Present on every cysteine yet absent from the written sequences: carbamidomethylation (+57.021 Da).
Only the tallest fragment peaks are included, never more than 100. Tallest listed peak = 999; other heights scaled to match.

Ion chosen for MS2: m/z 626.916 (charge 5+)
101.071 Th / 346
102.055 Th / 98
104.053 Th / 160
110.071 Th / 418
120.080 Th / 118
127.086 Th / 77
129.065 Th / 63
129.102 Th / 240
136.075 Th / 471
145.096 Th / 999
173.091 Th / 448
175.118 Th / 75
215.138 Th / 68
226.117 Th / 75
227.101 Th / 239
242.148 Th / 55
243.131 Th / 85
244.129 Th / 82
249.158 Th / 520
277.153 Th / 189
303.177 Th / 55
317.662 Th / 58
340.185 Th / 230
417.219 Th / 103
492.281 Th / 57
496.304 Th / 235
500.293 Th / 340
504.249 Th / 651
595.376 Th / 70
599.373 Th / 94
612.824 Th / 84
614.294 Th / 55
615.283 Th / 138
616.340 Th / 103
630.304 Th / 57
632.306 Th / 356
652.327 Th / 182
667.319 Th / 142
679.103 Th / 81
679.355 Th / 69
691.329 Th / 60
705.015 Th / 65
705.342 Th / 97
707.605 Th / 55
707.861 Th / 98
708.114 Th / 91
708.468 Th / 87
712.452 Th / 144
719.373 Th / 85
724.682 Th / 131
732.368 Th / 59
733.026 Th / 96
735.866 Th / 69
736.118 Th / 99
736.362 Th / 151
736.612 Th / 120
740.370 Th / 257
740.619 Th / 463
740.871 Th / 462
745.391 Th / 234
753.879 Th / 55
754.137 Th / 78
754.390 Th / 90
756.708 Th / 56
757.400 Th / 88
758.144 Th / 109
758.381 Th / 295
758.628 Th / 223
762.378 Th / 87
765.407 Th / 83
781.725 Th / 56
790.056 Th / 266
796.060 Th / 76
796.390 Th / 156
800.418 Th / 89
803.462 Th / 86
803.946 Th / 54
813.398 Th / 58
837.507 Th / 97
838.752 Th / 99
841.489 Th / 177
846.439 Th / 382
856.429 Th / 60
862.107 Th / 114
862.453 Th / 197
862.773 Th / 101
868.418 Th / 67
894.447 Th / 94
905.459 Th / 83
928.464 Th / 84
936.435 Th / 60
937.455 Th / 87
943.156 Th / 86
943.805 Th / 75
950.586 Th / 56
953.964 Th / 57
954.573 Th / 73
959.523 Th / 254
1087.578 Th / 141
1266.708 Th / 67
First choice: TAMDKADELYDRVDGLLHQLTLQSNQR (confident)
Elemental formula: C132H216N40O46S | Calculated mass: 3129.5513 Da | Intensity explained: 41% | Residues the ladder does not order: T1-A2, D4-K5, A6-L9, Y10-L17
Assigned peaks: 101.071 (Q immonium) | 102.055 (E immonium) | 104.053 (M immonium) | 110.071 (H immonium) | 136.075 (Y immonium) | 145.096 (a(2)) | 173.091 (b(2)) | 175.118 (y(1)) | 303.177 (y(2)) | 417.219 (y(3)) | 504.249 (y(4)) | 612.824 (y(10)++) | 614.294 (y(5)-H2O) | 615.283 (y(5)-NH3) | 632.306 (y(5)) | 719.373 (y(18)+++) | 724.682 (b(19)+++) | 745.391 (y(6)) | 762.378 (b(20)+++) | 796.060 (b(21)+++) | 796.390 (b(21)+++ isotope) | 846.439 (y(7)) | 862.107 (y(22)+++) | 905.459 (b(24)+++) | 943.156 (y(24)+++) | 953.964 (b(17)++) | 959.523 (y(8)) | 1087.578 (y(9))

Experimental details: Material from Homo sapiens was analysed. Conditions of this sample: extract: whole proteome; method: triplex SILAC (light/medium/heavy), basic reversed-phase fractionation, Q Exactive; silac mix: light lenalidomide 1 uM, medium lenalidomide 10 uM, heavy DMSO; fraction: 23. The sample was digested using trypsin. Fragmentation by HCD.